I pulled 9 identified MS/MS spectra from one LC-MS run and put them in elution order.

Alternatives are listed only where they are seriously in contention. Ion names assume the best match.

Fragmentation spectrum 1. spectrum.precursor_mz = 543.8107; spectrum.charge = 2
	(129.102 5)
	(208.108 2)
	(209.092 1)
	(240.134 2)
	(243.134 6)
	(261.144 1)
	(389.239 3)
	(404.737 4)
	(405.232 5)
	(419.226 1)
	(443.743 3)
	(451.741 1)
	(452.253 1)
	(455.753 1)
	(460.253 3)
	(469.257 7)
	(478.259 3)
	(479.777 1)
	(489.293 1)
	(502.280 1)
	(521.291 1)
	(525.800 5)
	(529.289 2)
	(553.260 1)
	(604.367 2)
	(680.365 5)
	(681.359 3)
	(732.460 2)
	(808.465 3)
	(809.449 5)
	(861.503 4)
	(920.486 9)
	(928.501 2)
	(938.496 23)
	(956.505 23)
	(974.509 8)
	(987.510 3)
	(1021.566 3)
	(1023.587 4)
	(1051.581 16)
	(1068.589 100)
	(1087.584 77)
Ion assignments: 261.144: y2 +EL; 389.239: y3 +K; 604.367: y5 +SK; 732.460: y6 +K; 861.503: y7 +E; 479.777: y8^2 +P; 478.259: b8^2; 243.134: y2-H2O; 208.108: b2-H2O; 209.092: b2-NH3; 553.260: b5-NH3; 680.365: b6-H2O; 681.359: b6-NH3; 808.465: b7-H2O; 809.449: b7-NH3; 404.737: b7-H2O^2; 405.232: b7-NH3^2; 938.496: b8-NH3; 469.257: b8-H2O^2
Hits:
* QPEKSKKEL | very strong
Mass error: -1.1 ppm
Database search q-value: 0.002
From protein: Polynucleotide 5'-hydroxyl-kinase NOL9 (NOL9, Q5SY16)
Taxon: Homo sapiens

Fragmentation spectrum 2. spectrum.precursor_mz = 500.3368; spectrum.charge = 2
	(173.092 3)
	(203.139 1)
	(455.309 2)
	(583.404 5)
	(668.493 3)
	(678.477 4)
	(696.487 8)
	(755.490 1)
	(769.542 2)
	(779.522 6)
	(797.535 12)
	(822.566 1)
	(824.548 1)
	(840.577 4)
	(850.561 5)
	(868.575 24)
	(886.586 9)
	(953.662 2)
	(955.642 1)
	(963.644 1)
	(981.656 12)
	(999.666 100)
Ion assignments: 203.139: y2 +AL; 455.309: b4; 583.404: b5 +K; 696.487: b6 +L; 797.535: b7 +T; 868.575: b8 +A; 678.477: b6-H2O; 779.522: b7-H2O; 850.561: b8-H2O; 668.493: a6; 769.542: a7; 840.577: a8; 999.666: prec
Hits:
* RVAKKLTAL | very strong
Mass error: -1.0 ppm
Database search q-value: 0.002
From protein: WD repeat-containing protein 35 (WDR35, Q9P2L0)
Taxon: Homo sapiens

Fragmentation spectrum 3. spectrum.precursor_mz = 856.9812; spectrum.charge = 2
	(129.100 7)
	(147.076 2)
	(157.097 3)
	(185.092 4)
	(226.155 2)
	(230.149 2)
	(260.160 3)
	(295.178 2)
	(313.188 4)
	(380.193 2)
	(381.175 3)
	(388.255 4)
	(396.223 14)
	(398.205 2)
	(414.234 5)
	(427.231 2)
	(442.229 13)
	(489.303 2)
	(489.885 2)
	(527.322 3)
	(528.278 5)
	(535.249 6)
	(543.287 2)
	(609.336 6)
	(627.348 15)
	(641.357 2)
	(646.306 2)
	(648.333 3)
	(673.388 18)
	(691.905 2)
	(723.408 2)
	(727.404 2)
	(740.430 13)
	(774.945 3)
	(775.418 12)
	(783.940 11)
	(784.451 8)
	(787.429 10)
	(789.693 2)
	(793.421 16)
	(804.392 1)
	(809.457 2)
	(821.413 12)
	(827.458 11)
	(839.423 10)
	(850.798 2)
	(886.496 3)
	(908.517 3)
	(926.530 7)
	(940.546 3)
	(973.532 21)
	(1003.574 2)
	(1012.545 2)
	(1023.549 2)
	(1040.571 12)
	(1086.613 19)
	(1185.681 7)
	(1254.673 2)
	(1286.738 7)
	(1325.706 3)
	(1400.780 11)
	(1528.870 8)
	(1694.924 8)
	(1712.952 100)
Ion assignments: 147.076: y1 +Q; 260.160: y2 +L; 388.255: y3 +K; 489.303: y4 +T; 673.388: y6 +PS; 787.429: y7 +N; 886.496: y8 +V; 973.532: y9 +S; 1086.613: y10 +I; 1185.681: y11 +V; 1286.738: y12 +T; 1400.780: y13 +N; 1528.870: y14 +K; 185.092: b2 +SP; 313.188: b3 +K; 427.231: b4 +N; 528.278: b5 +T; 627.348: b6 +V; 740.430: b7 +I; 827.458: b8 +S; 414.234: b8^2; 926.530: b9 +V; 1040.571: b10 +N; 1325.706: b13 +PST; 727.404: b14^2 +K; 783.940: b15^2 +L; 295.178: b3-H2O; 609.336: b6-H2O; 723.408: b7-NH3; 809.457: b8-H2O; 908.517: b9-H2O; 1023.549: b10-NH3; 774.945: b15-H2O^2; 157.097: a2; 1712.952: prec; 226.155: int(PK); 230.149: int(TK); 398.205: int(SVNP); 527.322: int(PSTKL)
Hits:
* SPKNTVISVNPSTKLQ | very strong
Mass error: +0.6 ppm
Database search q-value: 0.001
From protein: Vascular cell adhesion protein 1 (VCAM1, P19320)
Taxon: Homo sapiens

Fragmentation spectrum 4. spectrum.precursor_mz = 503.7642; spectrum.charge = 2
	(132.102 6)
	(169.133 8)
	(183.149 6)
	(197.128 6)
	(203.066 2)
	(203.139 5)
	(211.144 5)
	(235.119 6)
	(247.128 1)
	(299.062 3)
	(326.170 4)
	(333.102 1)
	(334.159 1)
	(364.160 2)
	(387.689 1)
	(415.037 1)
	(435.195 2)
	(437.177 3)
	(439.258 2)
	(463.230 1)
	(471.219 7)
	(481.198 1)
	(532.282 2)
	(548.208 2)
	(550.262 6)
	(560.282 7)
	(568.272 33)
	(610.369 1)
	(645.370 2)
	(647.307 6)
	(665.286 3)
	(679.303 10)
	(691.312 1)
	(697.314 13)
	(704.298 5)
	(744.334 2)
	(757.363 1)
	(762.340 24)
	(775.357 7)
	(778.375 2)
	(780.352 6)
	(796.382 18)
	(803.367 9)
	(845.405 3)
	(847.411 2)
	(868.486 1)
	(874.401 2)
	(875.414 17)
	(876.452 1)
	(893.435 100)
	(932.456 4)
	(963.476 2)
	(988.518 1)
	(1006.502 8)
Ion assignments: 132.102: y1 +L; 247.128: y2 +D; 334.159: y3 +S; 471.219: y4 +H; 568.272: y5 +P; 697.314: y6 +E; 796.382: y7 +V; 893.435: y8 +P; 211.144: b2 +LP; 439.258: b4 +VE; 550.262: y5-H2O; 679.303: y6-H2O; 778.375: y7-H2O; 183.149: a2; 169.133: int(PV-CO); 197.128: int(PV); 203.066: int(SD); 235.119: int(PH); 326.170: int(PVE); 364.160: int(EPH); 437.177: int(PHSD); 463.230: int(VEPH); 560.282: int(PVEPH)
Hits:
* LPVEPHSDL | very strong
Mass error: +0.7 ppm
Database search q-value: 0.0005
From protein: Zinc finger protein 496 (ZNF496, Q96IT1)
Taxon: Homo sapiens

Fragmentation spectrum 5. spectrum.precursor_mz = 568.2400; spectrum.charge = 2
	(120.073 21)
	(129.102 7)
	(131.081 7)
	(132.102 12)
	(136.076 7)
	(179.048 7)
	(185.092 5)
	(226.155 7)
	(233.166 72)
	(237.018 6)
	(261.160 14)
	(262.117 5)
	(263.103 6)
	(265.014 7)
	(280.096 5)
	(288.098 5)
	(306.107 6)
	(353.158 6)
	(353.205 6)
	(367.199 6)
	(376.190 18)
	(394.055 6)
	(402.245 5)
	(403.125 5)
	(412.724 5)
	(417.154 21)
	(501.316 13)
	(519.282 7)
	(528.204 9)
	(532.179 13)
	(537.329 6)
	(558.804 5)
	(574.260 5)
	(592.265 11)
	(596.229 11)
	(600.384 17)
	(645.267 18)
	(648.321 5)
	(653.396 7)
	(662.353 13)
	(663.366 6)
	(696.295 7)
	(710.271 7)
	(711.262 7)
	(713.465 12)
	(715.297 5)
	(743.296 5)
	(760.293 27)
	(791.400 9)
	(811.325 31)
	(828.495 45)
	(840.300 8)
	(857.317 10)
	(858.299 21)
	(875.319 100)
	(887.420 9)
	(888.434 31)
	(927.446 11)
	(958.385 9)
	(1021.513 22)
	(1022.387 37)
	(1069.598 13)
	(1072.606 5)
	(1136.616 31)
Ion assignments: 280.096: y2 +NM[Oxidation]; 417.154: y3 +H; 532.179: y4 +D; 645.267: y5 +I; 760.293: y6 +D; 875.319: y7 +D; 1022.387: y8 +F; 261.160: b2 +LF; 376.190: b3 +D; 353.158: y3-CH4SO; 696.295: y6-CH4SO; 811.325: y7-CH4SO; 857.317: y7-H2O; 858.299: y7-NH3; 958.385: y8-CH4SO; 233.166: a2; 263.103: int(FD)
Hits:
* LFDDIDHNM[Oxidation] | very strong
Mass error: +0.2 ppm
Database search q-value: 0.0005
From protein: Protein O-GlcNAcase (OGA, O60502)
Taxon: Homo sapiens

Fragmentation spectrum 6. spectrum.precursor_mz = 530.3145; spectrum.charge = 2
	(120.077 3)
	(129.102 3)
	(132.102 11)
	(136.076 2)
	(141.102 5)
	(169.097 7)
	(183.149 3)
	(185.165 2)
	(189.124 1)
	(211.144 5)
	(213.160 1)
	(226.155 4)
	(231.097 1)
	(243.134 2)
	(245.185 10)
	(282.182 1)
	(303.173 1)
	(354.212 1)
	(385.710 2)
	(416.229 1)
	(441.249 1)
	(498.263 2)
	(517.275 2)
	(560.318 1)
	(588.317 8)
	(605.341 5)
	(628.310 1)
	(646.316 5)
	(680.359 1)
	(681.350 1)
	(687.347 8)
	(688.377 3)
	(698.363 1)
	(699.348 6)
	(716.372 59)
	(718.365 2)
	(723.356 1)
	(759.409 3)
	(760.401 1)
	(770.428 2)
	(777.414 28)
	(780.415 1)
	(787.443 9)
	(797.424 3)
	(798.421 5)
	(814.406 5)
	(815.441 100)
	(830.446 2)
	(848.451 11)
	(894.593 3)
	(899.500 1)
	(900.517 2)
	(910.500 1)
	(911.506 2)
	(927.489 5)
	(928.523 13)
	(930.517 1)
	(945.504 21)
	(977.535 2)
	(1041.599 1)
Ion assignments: 132.102: y1 +L; 245.185: y2 +I; 226.155: b2 +KP; 354.212: b3 +Q; 441.249: b4 +S; 588.317: b5 +F; 716.372: b6 +Q; 815.441: b7 +V; 928.523: b8 +I; 698.363: b6-H2O; 699.348: b6-NH3; 797.424: b7-H2O; 798.421: b7-NH3; 911.506: b8-NH3; 560.318: a5; 688.377: a6; 787.443: a7; 185.165: int(VI-CO); 213.160: int(VI); 687.347: int(PQSFQV)
Hits:
* KPQSFQVIL | very strong
Mass error: +1.9 ppm
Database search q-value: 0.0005
From protein: Symplekin (SYMPK, Q92797)
Taxon: Homo sapiens

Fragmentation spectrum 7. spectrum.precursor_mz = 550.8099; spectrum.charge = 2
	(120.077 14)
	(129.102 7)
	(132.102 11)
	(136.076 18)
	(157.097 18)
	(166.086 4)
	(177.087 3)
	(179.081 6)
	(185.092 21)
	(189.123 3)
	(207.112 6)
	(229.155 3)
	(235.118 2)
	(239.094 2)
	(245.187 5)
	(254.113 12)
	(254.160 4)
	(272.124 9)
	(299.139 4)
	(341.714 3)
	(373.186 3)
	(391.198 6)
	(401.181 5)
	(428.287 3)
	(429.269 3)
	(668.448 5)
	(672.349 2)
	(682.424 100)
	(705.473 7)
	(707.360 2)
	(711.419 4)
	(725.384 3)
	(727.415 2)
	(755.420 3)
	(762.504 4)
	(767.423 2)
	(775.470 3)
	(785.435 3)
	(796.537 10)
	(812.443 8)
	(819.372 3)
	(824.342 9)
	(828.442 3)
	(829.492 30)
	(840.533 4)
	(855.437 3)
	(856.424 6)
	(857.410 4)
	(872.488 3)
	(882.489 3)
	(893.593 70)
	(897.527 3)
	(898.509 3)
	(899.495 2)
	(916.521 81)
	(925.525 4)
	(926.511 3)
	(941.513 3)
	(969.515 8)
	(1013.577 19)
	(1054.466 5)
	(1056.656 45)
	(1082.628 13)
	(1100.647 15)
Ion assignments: 132.102: y1 +L; 245.187: y2 +L; 429.269: y4 +PS; 682.424: y6 +PR; 341.714: y6^2; 829.492: y7 +F; 916.521: y8 +S; 1013.577: y9 +P; 185.092: b2 +SP; 272.124: b3 +S; 672.349: b6 +FPR; 856.424: b8 +PS; 969.515: b9 +L; 898.509: y8-H2O; 899.495: y8-NH3; 254.113: b3-H2O; 401.181: b4-H2O; 157.097: a2; 941.513: a9; 254.160: int(PR)
Hits:
* SPSFPRPSLL | very strong
Mass error: +2.4 ppm
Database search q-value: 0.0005
From protein: Zinc finger protein 592 (ZNF592, Q92610)
Taxon: Homo sapiens

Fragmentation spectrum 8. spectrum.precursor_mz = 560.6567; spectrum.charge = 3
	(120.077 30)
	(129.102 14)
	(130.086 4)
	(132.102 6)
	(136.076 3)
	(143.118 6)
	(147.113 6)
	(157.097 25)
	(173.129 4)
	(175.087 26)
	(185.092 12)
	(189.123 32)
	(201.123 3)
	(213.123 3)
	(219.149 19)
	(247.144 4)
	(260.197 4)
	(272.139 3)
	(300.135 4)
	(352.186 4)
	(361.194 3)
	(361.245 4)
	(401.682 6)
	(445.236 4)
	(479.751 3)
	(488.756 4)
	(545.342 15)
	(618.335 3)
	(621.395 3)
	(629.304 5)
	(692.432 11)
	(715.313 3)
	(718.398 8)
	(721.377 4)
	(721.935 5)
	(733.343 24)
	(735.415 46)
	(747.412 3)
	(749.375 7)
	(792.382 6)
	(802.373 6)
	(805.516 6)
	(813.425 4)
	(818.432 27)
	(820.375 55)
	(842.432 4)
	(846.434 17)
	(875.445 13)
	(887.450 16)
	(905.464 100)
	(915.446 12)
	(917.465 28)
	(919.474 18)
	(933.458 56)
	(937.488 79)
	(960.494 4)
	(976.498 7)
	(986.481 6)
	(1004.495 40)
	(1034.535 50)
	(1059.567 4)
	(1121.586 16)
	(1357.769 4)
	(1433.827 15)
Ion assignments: 147.113: y1 +K; 260.197: y2 +I; 361.245: y3 +T; 621.395: y5 +FL; 692.432: y6 +A; 805.516: y7 +I; 1433.827: y12; 247.144: b2 +FV; 875.445: b7; 1059.567: b9 +IA; 129.102: y1-H2O; 130.086: y1-NH3; 219.149: a2
Hits:
* FVKEFSHIAFLTIK | strong
Mass error: +2.1 ppm
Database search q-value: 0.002
From protein: Lysosomal protective protein (CTSA, P10619)
Taxon: Homo sapiens

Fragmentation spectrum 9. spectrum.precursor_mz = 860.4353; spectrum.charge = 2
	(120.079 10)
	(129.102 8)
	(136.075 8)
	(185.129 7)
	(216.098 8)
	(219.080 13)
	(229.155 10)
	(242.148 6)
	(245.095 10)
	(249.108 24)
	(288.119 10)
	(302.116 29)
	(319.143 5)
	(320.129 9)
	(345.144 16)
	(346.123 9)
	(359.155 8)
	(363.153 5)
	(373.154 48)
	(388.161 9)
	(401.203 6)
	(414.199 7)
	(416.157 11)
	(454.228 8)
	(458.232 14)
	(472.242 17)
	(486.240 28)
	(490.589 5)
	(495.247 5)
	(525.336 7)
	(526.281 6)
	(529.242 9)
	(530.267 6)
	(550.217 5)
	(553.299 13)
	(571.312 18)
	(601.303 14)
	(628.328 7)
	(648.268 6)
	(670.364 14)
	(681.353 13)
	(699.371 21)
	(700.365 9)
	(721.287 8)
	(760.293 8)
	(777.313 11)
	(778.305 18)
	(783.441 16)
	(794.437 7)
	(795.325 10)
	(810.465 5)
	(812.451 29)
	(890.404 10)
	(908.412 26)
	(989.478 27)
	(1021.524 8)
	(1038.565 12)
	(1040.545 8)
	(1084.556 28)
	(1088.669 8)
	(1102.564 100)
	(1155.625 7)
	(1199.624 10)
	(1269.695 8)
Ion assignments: 249.108: y2 +TE; 363.153: y3 +N; 795.325: y8; 908.412: y9 +L; 185.129: b2 +LA; 401.203: b4 +TD; 472.242: b5 +A; 571.312: b6 +V; 699.371: b7 +Q; 812.451: b8 +I; 345.144: y3-H2O; 346.123: y3-NH3; 550.217: y5-NH3; 721.287: y7-NH3; 777.313: y8-H2O; 778.305: y8-NH3; 890.404: y9-H2O; 454.228: b5-H2O; 553.299: b6-H2O; 681.353: b7-H2O; 794.437: b8-H2O; 288.119: int(ATD); 319.143: int(NGF); 359.155: int(ATDA); 414.199: int(DAVQ); 120.079: immonium F
Hits:
* LATDAVQILGGNGFNTE | very strong
Mass error: +5.0 ppm
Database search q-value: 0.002
From protein: Medium-chain specific acyl-CoA dehydrogenase, mitochondrial (ACADM, P11310)
Taxon: Homo sapiens

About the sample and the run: Biological source: Homo sapiens. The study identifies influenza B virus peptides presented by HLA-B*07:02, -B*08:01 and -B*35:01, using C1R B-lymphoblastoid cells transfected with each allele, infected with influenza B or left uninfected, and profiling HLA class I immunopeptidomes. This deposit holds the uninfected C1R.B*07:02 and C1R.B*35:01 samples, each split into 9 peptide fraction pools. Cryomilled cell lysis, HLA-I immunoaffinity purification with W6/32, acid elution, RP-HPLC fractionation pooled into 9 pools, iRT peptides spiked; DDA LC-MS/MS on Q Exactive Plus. Sample conditions: strain: C1R.B*07:02; material: B-lymphoblastoid cells; genotype: transfected with HLA-B*07:02; treatment: uninfected; extract: HLA class I peptides immunopurified with W6/32 antibody; fraction: pool 3. Take into account that no protease digestion was applied to these peptides.